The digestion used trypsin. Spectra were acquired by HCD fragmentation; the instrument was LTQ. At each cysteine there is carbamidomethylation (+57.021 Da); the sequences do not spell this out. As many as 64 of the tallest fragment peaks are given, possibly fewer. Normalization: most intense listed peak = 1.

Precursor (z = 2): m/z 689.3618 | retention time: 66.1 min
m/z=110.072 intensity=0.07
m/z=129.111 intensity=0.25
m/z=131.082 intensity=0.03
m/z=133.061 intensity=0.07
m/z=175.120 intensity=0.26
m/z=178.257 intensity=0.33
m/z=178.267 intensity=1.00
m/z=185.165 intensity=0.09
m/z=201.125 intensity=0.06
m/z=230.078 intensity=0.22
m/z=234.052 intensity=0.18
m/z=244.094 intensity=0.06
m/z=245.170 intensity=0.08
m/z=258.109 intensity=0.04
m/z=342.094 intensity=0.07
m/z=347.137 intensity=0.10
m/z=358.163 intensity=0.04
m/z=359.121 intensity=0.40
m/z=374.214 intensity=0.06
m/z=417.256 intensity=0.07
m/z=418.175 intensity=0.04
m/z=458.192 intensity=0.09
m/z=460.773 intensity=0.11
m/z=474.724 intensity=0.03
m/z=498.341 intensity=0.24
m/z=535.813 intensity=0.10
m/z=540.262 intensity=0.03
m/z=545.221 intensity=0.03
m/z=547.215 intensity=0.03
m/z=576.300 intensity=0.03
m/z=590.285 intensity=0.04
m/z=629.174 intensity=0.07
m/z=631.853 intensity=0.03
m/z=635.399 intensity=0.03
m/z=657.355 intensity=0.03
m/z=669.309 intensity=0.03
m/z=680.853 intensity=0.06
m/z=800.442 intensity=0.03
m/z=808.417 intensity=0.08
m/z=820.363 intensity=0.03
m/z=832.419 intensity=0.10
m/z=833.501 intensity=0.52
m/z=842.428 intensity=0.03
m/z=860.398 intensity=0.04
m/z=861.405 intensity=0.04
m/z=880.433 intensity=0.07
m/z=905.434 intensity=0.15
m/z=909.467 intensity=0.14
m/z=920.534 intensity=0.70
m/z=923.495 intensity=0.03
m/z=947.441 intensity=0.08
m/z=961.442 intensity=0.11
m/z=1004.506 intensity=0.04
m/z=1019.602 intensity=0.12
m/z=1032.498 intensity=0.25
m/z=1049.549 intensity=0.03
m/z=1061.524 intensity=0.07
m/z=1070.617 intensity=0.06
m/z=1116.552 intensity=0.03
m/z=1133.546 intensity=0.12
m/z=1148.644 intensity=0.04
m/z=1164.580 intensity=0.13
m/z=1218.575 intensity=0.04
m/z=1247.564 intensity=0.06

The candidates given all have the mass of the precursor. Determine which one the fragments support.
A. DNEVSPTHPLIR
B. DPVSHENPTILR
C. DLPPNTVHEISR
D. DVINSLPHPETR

Result: A, DNEVSPTHPLIR. Per candidate, the matched b and y ions number 14 for A, 2 for B, 3 for C and 2 for D.

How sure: confident, 99%
Peak annotations: 110.072 = immonium H | 175.120 = y1 | 230.078 = b2 | 244.094 = int. NE | 342.094 = b3-NH3 | 359.121 = b3 | 417.256 = y7++ | 458.192 = b4 | 460.773 = y8++ | 498.341 = y4 | 545.221 = b5 | 631.853 = y11++ | 635.399 = y5 | 680.853 = precursor-NH3++ | 833.501 = y7 | 920.534 = y8 | 1019.602 = y9 | 1148.644 = y10